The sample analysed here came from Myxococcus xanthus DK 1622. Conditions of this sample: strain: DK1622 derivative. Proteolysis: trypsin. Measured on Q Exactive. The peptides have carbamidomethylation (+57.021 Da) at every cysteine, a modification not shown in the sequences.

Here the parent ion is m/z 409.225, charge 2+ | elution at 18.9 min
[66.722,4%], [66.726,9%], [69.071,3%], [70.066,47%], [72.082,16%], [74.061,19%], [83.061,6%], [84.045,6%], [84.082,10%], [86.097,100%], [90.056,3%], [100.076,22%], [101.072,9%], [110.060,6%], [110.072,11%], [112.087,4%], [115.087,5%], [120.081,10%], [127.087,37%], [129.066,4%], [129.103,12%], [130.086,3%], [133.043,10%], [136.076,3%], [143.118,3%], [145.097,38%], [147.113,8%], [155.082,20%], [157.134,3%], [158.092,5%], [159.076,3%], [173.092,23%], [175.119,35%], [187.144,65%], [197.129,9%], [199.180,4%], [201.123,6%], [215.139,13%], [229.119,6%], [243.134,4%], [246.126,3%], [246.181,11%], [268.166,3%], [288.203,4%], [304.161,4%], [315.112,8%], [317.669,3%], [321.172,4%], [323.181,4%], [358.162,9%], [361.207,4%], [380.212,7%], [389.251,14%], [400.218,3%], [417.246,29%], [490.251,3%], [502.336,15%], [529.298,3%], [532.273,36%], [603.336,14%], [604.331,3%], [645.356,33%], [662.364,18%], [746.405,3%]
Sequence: ATLDLER
Reliability: high
Formula: C34H60N10O13
Calculated monoisotopic mass: 816.4341 Da
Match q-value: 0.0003
From protein: Selenide, water dikinase (selD, Q1DAT6)
Location: 252-258
Measured neutral mass: 816.435 Da
Order taken from the database: none
Fragment matches: 74.06 is imm. T, 84.05 is imm. E-H2O, 86.10 is imm. L/I, 112.09 is imm. R-NH3, 145.10 is a2, 155.08 is b2-H2O, 158.09 is y1-NH3, 173.09 is b2, 175.12 is y1, 268.17 is b3-H2O, 304.16 is y2, 323.18 is y5^2, 358.16 is internal DLE, 400.22 is precursor-H2O^2, 417.25 is y3, 532.27 is y4, 645.36 is y5, 746.41 is y6